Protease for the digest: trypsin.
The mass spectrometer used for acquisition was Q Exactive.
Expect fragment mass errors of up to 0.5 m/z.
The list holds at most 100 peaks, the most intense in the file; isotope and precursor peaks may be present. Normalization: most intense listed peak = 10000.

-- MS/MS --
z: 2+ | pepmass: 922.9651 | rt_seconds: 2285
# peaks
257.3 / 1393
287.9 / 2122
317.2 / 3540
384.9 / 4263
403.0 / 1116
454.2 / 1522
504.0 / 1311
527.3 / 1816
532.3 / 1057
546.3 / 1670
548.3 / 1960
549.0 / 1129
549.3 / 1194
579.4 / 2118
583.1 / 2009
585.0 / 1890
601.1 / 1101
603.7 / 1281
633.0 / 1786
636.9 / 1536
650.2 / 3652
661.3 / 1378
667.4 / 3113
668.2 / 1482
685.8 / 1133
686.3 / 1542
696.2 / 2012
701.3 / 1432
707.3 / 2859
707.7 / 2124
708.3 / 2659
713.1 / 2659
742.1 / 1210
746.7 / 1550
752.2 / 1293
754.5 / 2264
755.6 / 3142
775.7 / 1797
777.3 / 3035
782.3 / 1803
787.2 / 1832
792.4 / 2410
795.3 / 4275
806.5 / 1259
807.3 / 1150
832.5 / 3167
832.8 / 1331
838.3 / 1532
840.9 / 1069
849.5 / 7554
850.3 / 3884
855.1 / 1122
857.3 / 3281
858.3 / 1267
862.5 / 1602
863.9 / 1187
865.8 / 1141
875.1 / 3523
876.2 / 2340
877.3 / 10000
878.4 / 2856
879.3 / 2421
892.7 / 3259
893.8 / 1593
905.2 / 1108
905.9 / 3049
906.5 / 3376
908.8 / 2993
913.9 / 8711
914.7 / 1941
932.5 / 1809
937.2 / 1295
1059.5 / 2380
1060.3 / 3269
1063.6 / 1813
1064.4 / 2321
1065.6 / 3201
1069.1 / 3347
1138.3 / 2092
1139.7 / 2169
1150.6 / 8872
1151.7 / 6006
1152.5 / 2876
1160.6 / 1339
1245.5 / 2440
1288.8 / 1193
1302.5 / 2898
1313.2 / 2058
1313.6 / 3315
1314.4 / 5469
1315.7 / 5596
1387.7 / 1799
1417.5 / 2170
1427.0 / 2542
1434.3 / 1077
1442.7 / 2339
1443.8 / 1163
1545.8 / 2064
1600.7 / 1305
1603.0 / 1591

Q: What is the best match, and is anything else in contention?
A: FPGTEYSWAVYNLGLK (0.99)

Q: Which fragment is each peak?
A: 317.2 -> y3 | 403.0 -> b4 | 527.3 -> y5-NH3 | 532.3 -> b5 or y9^2 | 707.3 -> y6 | 782.3 -> b7 | 806.5 -> y7 | 849.5 -> y15^2 | 877.3 -> y8 | 878.4 -> y8 isotope | 913.9 -> precursor-H2O^2 | 1063.6 -> y9 | 1138.3 -> b10 | 1150.6 -> y10 | 1151.7 -> y10 isotope | 1313.6 -> y11 | 1442.7 -> y12 | 1443.8 -> y12 isotope | 1600.7 -> y14

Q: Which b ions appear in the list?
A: b4, b7 and b10.

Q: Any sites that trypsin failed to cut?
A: None present.

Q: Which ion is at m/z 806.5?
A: Ion y7 is the peak at m/z 806.5: the last 7 residues (VYNLGLK), charge 1+.